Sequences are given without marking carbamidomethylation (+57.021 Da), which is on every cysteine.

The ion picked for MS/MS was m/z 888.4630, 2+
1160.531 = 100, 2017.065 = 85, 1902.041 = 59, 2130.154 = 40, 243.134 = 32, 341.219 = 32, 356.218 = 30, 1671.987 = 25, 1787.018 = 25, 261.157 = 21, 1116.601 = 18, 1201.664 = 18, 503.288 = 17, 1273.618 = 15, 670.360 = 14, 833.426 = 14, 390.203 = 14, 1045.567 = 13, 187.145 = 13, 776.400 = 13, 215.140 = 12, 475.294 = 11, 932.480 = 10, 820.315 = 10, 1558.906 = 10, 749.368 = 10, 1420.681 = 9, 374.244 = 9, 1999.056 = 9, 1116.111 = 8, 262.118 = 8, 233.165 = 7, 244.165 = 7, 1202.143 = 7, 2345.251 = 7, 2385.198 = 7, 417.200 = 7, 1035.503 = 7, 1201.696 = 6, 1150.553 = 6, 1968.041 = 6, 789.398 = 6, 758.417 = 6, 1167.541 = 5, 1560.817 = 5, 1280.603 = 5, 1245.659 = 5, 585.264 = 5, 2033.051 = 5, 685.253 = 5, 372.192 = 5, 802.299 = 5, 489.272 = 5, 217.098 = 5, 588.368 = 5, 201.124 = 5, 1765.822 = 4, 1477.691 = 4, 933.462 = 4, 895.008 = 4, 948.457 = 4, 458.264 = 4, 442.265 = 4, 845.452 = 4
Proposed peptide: LELFLPDDYPMTPPK, probability 90%
Share of listed intensity explained: 37%
Bonds covered: 10 of 14
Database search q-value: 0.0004
Residues the ladder does not order: L1-E2, P6-D7, P10-M11, P14-K15
Peak labels:
1160.531 = 100 = y(10), 2017.065 = 85 = ?, 1902.041 = 59 = ?, 2130.154 = 40 = ?, 243.134 = 32 = b(2), 341.219 = 32 = y(3), 356.218 = 30 = b(3), 1671.987 = 25 = ?, 1787.018 = 25 = ?, 261.157 = 21 = ?, 1116.601 = 18 = ?, 1201.664 = 18 = ?, 503.288 = 17 = b(4), 1273.618 = 15 = y(11), 670.360 = 14 = y(6), 833.426 = 14 = y(7), 390.203 = 14 = int. ELF, 1045.567 = 13 = ?, 187.145 = 13 = ?, 776.400 = 13 = ?, 215.140 = 12 = a(2), 475.294 = 11 = a(4), 932.480 = 10 = ?, 820.315 = 10 = ?, 1558.906 = 10 = ?, 749.368 = 10 = ?, 1420.681 = 9 = y(12), 374.244 = 9 = int. LFL, 1999.056 = 9 = ?, 1116.111 = 8 = ?, 262.118 = 8 = ?, 233.165 = 7 = ?, 244.165 = 7 = y(2), 1202.143 = 7 = ?, 2345.251 = 7 = ?, 2385.198 = 7 = ?, 417.200 = 7 = ?, 1035.503 = 7 = ?, 1201.696 = 6 = ?, 1150.553 = 6 = ?, 1968.041 = 6 = ?, 789.398 = 6 = ?, 758.417 = 6 = ?, 1167.541 = 5 = ?, 1560.817 = 5 = ?, 1280.603 = 5 = ?, 1245.659 = 5 = ?, 585.264 = 5 = ?, 2033.051 = 5 = ?, 685.253 = 5 = ?, 372.192 = 5 = int. ELF-H2O, 802.299 = 5 = ?, 489.272 = 5 = ?, 217.098 = 5 = ?, 588.368 = 5 = ?, 201.124 = 5 = ?, 1765.822 = 4 = ?, 1477.691 = 4 = ?, 933.462 = 4 = ?, 895.008 = 4 = ?, 948.457 = 4 = y(8), 458.264 = 4 = ?, 442.265 = 4 = y(4), 845.452 = 4 = ?

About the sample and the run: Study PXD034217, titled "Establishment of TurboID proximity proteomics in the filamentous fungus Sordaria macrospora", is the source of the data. Material from Sordaria macrospora was analysed. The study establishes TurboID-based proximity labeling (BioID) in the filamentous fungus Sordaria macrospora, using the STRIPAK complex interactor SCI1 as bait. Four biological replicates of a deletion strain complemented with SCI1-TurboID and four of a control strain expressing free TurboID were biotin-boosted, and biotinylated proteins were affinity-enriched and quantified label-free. Mycelium ground in liquid nitrogen, lysed, SDS-denatured; biotinylated proteins enriched on Strep-Tactin Sepharose, short SDS-PAGE, in-gel trypsin digest, C18 StageTips; nanoLC C18 50 cm, Q Exactive HF, HCD, label-free quantification (MaxQuant). Sample conditions: material: mycelium; medium: Sordaria Westergaard's medium with 50 nM biotin and 40 mg/L arginine; time: 4 days growth; treatment: biotin boost 10 µM, 30 min; extract: biotin affinity purification (Strep-Tactin). The sample was digested using trypsin. The instrument was Q Exactive HF. These are deconvoluted peaks, so an ion of higher charge, the precursor included, can appear at its 1+ m/z.